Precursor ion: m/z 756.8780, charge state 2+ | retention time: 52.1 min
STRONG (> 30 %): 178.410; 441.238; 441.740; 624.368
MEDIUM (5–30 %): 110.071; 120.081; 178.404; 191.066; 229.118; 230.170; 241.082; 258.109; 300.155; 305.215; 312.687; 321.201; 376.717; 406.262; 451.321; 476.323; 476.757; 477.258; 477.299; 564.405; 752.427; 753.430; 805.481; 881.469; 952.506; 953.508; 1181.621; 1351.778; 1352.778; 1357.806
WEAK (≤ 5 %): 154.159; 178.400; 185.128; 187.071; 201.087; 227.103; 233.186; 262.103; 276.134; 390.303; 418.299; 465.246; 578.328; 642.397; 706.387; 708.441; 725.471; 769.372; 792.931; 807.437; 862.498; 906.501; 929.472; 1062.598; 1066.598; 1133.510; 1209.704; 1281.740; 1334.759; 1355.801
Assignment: [TMTpro]-TAFQEALDAAGD (confidence 0.99)
Modifications: a TMTpro tag on the N-terminus; Calculated monoisotopic mass: 1511.7428 Da; Error: -0.9 ppm; Share of listed intensity explained: 30%; Peptide ends: one end was not made by the enzyme
Fragment matches: 120.081 imm(F); 191.066 y2; 258.109 int. DAA; 262.103 y3; 300.155 int. ALD; 305.215 cleaved tag; 406.262 b1; 477.299 b2; 624.368 b3; 752.427 b4; 881.469 b5; 952.506 b6; 953.508 b6 M+1

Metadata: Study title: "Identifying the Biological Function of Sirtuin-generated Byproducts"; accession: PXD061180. The sample analysed here came from Homo sapiens. The sample: strain: HCT116; material: cell lysate; extract: soluble fraction after 48-58 °C heat gradient; multiplexed treatments: water control, O-acetyl-ADP-ribose, ADP-ribose, nicotinamide, NAD, AMP (1 mM each). The peptides come from proteins digested with trypsin. Instrument: Orbitrap Fusion Lumos; fragmentation: HCD.